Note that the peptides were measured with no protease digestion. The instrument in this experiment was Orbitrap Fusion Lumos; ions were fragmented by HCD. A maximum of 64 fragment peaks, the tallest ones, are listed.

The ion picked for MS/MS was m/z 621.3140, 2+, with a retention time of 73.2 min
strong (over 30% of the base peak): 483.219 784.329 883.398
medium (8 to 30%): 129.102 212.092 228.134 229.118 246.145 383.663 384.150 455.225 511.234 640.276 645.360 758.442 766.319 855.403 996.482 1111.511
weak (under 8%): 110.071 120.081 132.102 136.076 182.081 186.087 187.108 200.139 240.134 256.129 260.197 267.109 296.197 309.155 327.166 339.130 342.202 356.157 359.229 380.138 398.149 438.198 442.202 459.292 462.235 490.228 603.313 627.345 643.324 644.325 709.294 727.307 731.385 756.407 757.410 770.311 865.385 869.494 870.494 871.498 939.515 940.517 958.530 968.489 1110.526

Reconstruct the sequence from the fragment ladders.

A neutral mass of 1240.613 Da follows from the precursor at m/z 621.3140 with charge 2+.

We read the y series from the C-terminus, starting from water plus a proton (19.018):
y1 132.102: +113.084 = L/I
y2 246.145: +114.043 = N
y3 359.229: +113.084 = L/I
Remainder from the last y ion to MH+: 882.39 = a gap, not read here

b ladder from the N-terminus, baseline proton = 1.007:
b2 267.109: +266.102 = tentatively E + H, order unknown
b3 398.149: +131.040 = M
b4 511.234: +113.085 = L/I
b5 640.276: +129.042 = E
b6 727.307: +87.031 = S
b7 784.329: +57.022 = G
b8 883.398: +99.069 = V
b9 996.482: +113.084 = L/I
b10 1110.526: +114.044 = N
Taking water and the last b ion from MH+ leaves 113.08 = L/I

What the steps support is (266.102 Da)MLESGVLNL; they leave the rest open. Leu and Ile weigh the same, so both are written L.

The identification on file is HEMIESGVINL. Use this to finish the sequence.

266.102 = HE (calculated 266.102)
Calculated mass 1240.612 Da; observed 1240.613 Da.

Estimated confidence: 99%
Matched peaks: 110.07 (H immonium) | 132.10 (y1) | 228.13 (y2-H2O) | 229.12 (y2-NH3) | 246.15 (y2) | 267.11 (b2) | 342.20 (y3-NH3) | 359.23 (y3) | 380.14 (b3-H2O) | 383.66 (b7-H2O^2) | 398.15 (b3) | 442.20 (b8^2) | 511.23 (b4) | 640.28 (b5) | 709.29 (b6-H2O) | 727.31 (b6) | 766.32 (b7-H2O) | 784.33 (b7) | 855.40 (a8) | 865.39 (b8-H2O) | 883.40 (b8) | 968.49 (a9) | 996.48 (b9) | 1110.53 (b10)